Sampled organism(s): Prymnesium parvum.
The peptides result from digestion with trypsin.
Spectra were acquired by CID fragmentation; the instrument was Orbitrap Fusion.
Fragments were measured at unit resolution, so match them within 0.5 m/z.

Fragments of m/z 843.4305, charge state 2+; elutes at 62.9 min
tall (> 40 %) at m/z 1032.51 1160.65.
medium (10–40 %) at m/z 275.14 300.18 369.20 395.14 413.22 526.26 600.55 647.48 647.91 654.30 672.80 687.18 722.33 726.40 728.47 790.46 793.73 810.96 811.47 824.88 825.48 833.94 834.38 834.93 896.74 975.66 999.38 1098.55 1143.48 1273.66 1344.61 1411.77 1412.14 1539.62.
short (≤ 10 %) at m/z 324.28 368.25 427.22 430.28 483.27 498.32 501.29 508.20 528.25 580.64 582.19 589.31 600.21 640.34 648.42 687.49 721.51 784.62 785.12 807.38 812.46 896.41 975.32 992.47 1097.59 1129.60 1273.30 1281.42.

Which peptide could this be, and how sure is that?
EIVAIQGGQCGNQIGAK (prob. 0.99)

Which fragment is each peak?
y3 275.14
b3-H2O 324.28
b4-H2O 395.14
b4 413.22
b5 526.26
b6 654.30
y14++ 672.80
y7 687.18
y15++ 722.33
y8 790.46
prec-H2O++ 833.94
b9 896.41
y10 975.66
b10 999.38
y11 1032.51
y12-NH3 1143.48
y12 1160.65
y13 1273.66
b13-NH3 1281.42
y14 1344.61
b14 1411.77
b16 1539.62

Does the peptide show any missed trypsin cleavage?
No site was missed.

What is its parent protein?
Tubulin beta chain (AB1Y20_011413, A0AB34ILT0), residues 3 to 19; number of other genes with the same peptide: 1.

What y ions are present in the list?
y3, y7, y8, y10, y11, y12, y13, y14 and y15.